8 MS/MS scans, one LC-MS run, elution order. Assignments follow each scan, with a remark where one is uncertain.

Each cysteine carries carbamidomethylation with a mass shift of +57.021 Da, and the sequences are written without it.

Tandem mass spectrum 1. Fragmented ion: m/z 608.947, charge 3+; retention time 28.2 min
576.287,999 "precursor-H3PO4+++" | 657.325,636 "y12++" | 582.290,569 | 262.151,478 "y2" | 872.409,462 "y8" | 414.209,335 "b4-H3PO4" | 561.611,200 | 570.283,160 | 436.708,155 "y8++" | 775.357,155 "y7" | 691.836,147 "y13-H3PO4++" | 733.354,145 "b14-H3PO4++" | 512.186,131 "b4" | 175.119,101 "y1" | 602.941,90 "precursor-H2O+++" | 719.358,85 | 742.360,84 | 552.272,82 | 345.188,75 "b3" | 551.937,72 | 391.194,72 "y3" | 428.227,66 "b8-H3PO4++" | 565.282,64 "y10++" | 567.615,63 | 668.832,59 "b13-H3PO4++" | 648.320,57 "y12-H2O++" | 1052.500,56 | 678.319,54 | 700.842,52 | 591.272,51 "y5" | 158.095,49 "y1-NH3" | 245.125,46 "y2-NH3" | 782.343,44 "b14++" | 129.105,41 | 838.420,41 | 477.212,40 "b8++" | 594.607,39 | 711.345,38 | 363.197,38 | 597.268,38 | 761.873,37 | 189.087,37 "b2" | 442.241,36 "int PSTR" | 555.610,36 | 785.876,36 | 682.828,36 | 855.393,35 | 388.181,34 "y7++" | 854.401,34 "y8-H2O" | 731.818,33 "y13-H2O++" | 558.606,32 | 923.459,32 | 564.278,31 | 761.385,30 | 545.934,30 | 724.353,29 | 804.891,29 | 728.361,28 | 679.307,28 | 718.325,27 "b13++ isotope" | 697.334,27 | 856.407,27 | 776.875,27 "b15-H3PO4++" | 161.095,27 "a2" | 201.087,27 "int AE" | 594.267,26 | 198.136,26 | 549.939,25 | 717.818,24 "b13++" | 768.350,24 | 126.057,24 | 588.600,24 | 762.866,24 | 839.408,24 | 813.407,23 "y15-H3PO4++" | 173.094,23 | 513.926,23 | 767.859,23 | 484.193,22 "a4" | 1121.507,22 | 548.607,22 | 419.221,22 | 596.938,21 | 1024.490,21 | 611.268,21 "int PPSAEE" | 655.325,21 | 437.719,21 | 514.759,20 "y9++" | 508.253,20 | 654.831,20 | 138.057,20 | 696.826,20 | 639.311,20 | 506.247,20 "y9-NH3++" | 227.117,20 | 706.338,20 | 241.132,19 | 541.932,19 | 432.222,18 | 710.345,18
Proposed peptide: TSRS(+79.97)PSTRPPSAEESR, probability 98%
Observed mass: 1823.819 Da
Stretches of unproven order: T1-S2, P5-S6, P10-S11, A12-E13

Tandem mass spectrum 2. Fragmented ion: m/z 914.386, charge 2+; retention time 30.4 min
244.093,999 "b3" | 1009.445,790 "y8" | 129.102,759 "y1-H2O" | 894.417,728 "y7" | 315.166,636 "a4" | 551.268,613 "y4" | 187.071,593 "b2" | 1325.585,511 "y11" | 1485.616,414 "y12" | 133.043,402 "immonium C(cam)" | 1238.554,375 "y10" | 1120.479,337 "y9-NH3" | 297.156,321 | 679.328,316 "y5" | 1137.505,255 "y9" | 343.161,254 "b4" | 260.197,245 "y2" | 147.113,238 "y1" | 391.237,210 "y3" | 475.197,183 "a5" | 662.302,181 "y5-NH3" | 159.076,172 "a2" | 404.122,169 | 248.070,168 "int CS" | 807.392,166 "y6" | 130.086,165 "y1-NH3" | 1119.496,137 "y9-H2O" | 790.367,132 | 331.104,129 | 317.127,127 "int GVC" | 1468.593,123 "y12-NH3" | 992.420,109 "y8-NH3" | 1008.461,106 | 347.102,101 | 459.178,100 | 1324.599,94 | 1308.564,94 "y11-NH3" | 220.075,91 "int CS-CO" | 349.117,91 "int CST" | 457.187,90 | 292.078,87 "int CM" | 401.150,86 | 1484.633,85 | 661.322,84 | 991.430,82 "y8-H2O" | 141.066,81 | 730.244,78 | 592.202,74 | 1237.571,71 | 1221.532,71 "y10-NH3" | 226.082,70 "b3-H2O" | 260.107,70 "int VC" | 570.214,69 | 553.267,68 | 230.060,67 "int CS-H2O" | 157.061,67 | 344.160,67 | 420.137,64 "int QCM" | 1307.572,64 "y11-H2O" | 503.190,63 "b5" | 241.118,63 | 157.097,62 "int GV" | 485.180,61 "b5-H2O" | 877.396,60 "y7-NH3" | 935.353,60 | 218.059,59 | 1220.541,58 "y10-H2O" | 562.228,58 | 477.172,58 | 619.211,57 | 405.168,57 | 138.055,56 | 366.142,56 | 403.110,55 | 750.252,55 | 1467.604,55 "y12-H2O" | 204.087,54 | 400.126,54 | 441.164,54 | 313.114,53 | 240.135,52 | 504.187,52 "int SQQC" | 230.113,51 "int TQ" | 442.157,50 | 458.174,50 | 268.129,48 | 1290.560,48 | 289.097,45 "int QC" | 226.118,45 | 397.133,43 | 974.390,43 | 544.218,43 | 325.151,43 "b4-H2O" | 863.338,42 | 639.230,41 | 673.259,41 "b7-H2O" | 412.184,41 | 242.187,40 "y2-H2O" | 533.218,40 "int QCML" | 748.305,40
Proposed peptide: GEGVCSTQN(+0.98)SQQCMLK, probability 98%
Protein match: Acrosomal vesicle protein 1 (ACRV1, A0AC11C2Z7)
Observed mass: 1826.757 Da
Stretches of unproven order: G1-E2

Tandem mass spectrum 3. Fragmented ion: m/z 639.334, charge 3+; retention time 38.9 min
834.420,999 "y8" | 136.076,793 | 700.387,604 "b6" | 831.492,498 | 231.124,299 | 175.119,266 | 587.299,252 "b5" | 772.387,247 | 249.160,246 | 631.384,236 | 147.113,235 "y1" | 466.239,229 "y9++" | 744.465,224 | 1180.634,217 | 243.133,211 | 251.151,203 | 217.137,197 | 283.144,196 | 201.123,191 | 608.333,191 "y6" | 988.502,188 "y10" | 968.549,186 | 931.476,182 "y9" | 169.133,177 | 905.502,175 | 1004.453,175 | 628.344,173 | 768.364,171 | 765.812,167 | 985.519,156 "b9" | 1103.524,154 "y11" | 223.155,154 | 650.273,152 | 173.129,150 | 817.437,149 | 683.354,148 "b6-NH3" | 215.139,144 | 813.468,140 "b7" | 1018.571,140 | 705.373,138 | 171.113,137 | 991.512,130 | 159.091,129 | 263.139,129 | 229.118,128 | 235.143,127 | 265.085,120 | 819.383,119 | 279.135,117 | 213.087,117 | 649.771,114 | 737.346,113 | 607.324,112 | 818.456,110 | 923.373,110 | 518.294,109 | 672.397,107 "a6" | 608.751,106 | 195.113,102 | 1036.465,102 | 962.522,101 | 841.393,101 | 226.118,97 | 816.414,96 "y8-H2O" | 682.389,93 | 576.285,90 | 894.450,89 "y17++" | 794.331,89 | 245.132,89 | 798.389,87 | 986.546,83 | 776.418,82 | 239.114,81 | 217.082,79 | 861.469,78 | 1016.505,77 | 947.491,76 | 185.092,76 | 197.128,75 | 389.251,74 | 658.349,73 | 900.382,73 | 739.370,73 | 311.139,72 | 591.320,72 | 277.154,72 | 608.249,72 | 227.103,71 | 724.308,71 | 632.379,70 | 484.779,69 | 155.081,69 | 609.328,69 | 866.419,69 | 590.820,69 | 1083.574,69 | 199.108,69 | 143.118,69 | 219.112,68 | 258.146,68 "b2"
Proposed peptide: KESLEIIDGPPESSSSLK, probability 99%
Protein match: CUB domain-containing protein (JEQ12_011725, A0A836CSK9)
Observed mass: 1914.980 Da
Stretches of unproven order: S3-E5, P11-E12, S13-L17

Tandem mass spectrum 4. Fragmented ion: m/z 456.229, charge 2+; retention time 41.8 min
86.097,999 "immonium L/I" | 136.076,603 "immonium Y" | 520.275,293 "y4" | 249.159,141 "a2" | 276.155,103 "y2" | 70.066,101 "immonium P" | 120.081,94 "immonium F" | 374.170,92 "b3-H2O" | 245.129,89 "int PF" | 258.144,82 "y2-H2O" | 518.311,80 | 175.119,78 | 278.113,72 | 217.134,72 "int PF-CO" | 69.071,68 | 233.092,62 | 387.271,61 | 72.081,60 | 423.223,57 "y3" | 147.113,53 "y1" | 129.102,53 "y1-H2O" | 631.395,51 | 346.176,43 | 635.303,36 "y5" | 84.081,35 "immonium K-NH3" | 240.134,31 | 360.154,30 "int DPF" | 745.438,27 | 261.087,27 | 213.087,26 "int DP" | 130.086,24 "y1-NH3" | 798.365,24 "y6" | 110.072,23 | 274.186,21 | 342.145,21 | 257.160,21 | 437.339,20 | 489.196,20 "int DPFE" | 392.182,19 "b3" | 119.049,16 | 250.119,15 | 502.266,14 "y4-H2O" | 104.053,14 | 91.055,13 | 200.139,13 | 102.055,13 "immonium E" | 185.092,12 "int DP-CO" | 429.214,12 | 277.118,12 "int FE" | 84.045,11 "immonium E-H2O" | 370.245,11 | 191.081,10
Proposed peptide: IYDPFEK, probability 99%
Observed mass: 910.443 Da
Stretches of unproven order: none

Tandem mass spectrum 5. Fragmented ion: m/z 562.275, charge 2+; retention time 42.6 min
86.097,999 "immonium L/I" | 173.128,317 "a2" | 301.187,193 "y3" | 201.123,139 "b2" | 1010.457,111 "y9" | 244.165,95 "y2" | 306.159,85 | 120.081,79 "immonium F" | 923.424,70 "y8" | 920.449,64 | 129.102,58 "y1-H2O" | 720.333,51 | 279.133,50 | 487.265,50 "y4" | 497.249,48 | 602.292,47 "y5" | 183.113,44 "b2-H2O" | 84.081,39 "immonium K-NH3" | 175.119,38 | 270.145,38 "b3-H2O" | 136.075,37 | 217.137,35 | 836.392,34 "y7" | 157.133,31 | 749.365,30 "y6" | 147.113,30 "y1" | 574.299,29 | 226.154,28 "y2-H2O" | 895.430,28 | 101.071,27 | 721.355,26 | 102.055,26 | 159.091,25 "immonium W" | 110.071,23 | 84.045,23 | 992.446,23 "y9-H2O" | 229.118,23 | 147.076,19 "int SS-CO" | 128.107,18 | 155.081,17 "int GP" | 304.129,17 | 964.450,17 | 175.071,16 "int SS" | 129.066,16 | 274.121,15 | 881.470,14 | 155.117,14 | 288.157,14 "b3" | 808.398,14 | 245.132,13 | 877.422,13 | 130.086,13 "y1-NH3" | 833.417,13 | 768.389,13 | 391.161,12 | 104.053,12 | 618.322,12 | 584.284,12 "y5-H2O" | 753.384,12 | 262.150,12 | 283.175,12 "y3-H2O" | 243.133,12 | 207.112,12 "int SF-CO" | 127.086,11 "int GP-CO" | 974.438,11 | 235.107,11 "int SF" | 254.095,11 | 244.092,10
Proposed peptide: ISSSFS(+27.99)WGPK, probability 85%
Protein match: CUB domain-containing protein (JEQ12_011725, A0A836CSK9)
Observed mass: 1122.535 Da
Stretches of unproven order: none

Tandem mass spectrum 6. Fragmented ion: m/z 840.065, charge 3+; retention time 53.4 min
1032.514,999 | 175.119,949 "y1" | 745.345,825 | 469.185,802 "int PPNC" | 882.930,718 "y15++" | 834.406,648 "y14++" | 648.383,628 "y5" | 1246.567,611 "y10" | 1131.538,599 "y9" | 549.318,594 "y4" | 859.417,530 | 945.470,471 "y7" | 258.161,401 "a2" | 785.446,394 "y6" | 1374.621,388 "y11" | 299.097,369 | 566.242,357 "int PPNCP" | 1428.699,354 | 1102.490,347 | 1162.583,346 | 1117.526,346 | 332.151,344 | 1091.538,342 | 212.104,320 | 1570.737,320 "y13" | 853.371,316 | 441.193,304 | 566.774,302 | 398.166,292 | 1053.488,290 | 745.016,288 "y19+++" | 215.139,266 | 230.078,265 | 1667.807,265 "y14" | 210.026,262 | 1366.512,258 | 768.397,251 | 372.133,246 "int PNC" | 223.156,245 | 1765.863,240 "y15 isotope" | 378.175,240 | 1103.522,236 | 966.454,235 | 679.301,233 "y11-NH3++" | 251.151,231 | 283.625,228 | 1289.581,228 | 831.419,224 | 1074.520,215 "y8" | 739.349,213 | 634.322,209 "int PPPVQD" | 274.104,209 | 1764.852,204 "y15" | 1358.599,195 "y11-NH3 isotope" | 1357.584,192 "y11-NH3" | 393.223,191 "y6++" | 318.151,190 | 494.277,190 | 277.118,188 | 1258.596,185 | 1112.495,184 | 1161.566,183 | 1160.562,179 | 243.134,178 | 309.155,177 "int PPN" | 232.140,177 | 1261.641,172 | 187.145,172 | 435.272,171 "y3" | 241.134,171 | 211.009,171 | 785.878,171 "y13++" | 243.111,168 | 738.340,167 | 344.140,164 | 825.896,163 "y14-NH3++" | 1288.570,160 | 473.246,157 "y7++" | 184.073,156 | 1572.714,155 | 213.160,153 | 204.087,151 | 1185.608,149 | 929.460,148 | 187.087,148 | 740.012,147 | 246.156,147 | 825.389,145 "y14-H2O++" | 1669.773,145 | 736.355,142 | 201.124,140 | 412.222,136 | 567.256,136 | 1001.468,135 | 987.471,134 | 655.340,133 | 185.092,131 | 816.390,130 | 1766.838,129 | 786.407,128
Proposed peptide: WVPPNCPPPVQDGECHVNFIR, probability 99%
Observed mass: 2517.173 Da
Stretches of unproven order: W1-V2, P3-C6, P9-V10, F19-I20

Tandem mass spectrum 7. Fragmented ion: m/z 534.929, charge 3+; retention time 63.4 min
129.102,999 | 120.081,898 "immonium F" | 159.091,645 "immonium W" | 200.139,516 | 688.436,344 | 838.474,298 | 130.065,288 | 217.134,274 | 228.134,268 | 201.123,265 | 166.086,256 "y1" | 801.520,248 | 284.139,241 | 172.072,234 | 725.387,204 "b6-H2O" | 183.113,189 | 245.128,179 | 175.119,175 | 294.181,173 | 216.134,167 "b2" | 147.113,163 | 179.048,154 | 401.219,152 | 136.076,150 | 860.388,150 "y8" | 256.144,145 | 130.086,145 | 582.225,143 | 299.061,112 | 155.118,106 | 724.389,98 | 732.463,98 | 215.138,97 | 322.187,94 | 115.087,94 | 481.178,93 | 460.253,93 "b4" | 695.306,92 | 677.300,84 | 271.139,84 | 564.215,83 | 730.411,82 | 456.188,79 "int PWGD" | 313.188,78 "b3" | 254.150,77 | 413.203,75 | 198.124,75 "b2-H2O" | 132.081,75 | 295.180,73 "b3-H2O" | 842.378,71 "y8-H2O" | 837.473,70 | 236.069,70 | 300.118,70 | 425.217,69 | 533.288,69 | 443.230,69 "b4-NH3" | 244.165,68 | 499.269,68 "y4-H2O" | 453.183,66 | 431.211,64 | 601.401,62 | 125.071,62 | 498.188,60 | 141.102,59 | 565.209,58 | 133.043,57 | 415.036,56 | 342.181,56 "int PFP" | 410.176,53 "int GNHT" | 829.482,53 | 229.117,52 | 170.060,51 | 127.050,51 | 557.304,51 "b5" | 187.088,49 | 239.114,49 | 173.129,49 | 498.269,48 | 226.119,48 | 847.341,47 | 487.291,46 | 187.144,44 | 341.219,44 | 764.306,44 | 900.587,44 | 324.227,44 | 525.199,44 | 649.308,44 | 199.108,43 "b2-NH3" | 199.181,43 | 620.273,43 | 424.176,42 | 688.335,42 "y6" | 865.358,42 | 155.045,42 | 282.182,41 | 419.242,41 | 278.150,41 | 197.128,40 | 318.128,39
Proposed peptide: SKPFPWGDGNHTLF, probability 85%
Protein match: Uncharacterized protein (LOC101117965, A0AC11CBN5)
Observed mass: 1601.765 Da
Stretches of unproven order: S1-K2, G7-D8, G9-L13

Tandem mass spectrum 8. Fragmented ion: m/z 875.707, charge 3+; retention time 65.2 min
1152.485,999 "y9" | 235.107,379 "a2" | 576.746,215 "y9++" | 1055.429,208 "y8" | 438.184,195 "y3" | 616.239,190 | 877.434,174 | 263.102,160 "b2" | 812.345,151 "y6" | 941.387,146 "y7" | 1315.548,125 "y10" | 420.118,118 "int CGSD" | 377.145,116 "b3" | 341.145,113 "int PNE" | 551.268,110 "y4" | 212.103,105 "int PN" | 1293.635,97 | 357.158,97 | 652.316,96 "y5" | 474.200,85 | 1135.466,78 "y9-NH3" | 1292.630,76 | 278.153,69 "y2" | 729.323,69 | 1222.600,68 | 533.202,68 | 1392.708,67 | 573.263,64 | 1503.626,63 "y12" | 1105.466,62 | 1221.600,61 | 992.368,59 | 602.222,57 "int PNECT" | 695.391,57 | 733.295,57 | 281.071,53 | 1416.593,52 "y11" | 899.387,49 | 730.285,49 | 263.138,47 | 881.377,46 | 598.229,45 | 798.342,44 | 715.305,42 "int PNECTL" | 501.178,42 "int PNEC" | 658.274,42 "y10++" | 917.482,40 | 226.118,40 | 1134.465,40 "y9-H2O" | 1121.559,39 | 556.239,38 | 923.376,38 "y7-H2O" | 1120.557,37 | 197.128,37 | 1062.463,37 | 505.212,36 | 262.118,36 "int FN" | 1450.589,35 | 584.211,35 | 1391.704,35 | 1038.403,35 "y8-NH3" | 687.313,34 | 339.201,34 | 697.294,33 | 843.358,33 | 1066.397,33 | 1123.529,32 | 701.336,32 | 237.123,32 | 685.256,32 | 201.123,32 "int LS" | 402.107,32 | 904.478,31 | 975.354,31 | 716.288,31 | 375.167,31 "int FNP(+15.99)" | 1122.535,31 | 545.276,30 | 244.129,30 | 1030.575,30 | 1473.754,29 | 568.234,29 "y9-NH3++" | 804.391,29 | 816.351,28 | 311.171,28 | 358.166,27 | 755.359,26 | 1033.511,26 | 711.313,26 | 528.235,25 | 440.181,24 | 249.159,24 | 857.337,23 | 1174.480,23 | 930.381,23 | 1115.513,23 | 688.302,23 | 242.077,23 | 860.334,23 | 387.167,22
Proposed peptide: DFNP(+15.99)VCGSDLSTYPNECTLCMK selected as M+1, probability 30%
Observed mass: 2624.099 Da (M+1 peak)

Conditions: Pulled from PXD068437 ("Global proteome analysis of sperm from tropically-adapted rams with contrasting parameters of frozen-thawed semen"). Taxonomy: Ovis aries. Sample conditions: strain: hair sheep. The peptides come from proteins digested with trypsin. The spectra were recorded on Q Exactive Plus.